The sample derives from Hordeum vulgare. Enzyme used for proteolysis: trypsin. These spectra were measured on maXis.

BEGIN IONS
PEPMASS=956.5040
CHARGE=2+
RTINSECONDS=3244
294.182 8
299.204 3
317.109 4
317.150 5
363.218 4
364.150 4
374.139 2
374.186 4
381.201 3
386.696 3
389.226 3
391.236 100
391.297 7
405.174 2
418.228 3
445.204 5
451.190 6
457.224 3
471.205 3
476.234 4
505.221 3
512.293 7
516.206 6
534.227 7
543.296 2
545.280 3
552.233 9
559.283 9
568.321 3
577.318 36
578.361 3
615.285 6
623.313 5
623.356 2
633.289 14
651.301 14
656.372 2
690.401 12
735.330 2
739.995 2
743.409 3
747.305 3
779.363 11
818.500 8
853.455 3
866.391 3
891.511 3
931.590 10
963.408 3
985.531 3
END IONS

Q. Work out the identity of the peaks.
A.
* 294.182 = y2
* 391.236 = y3
* 577.318 = y4
* 690.401 = y5
* 818.500 = y6
* 931.590 = y7
* 364.150 = b3
* 451.190 = b4
* 552.233 = b5
* 651.301 = b6
* 779.363 = b7
* 866.391 = b8
* 534.227 = b5-18
* 633.289 = b6-18
* 963.408 = b9-18

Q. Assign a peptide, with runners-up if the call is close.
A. FTDSTVQSDIKLWPFK (high, 99%)